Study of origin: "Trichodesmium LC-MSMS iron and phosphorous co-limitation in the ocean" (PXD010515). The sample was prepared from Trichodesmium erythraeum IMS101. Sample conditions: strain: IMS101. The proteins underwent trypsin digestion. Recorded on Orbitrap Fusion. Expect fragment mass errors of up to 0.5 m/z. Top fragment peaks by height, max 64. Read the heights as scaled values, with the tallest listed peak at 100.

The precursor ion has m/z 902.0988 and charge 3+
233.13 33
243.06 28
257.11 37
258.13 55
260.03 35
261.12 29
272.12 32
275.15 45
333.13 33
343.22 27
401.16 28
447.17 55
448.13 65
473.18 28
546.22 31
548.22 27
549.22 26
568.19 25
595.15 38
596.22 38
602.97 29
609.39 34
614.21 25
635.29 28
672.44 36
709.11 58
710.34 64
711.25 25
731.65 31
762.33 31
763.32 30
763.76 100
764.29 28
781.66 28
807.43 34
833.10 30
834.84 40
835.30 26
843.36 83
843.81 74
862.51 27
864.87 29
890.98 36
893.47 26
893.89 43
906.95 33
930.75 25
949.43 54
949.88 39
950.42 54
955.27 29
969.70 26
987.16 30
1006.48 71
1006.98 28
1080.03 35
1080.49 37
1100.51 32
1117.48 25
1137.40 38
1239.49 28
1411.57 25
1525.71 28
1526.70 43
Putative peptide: VC[Carbamidomethyl]GDDFLLVC[Carbamidomethyl]PGVRPSWAEVGDQK 90%
Modifications: carbamidomethylation on C2 and carbamidomethylation on C10 | Chemical formula: C118H182N32O37S2 | Calculated mass: 2703.2785 Da | Bonds covered: 7 of 23 | Source protein: Orotidine 5'-phosphate decarboxylase (pyrF, Q119B9) | Protein positions: 172-195 | Observed mass: 2703.275 Da | Stretches of unproven order: V1-C2, G3-D4, D5-L7, L8-C10, P11-E19, G21-D22, Q23-K24
Fragment annotation: 257.11 is y2-H2O, 260.03 is b2, 275.15 is y2, 447.17 is y4, 546.22 is y5, 763.76 is y14++, 807.43 is b7, 843.36 is y15++ or b15++, 949.43 is y17++, 1006.48 is y18++ or b18-H2O++, 1080.49 is b19++, 1137.40 is y20++, 1411.57 is y13-NH3, 1525.71 is y14